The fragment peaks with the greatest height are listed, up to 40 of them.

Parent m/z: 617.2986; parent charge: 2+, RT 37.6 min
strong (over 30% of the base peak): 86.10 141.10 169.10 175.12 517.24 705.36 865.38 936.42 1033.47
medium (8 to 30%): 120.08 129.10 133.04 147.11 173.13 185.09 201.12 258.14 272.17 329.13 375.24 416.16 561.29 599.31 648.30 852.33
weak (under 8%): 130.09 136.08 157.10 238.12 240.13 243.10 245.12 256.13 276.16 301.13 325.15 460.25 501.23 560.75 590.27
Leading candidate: LSPAC[+57.0215]SGTSTPR
Assignment confidence: 99%
Formula: C49H84N16O19S
Theoretical neutral mass: 1232.5819 Da
Mass error: +0.6 ppm
Matched intensity: 80%
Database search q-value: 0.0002
Protein: Dedicator of cytokinesis protein 3 (Dock3, Q8CIQ7)
Observed mass: 1232.583 Da
Residues the ladder does not order: S6-G7, S9-T10
Fragment matches:
- 86.10: imm(L/I)
- 133.04: imm(C(cam))
- 141.10: internal PA-CO
- 157.10: internal SP-CO
- 169.10: internal PA
- 173.13: a2
- 175.12: y1
- 185.09: internal SP
- 201.12: b2
- 238.12: internal SPA-H2O
- 256.13: internal SPA
- 272.17: y2
- 329.13: internal PAC[+57.0215]
- 416.16: internal SPAC[+57.0215]
- 460.25: y4
- 517.24: y10²⁺
- 560.75: y11²⁺
- 561.29: y5
- 705.36: y7
- 865.38: y8
- 936.42: y9
- 1033.47: y10

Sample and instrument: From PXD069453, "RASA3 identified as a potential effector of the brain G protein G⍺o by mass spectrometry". The specimen is from Mus musculus. Conditions of this sample: material: whole brain lysate immunoprecipitate; treatment: anti-Gαo IP, GTPγS; dose: 100 µM nucleotide; extract: gel plug in-gel tryptic digest. Digestion protease: trypsin. The peptides were measured on Q Exactive Plus.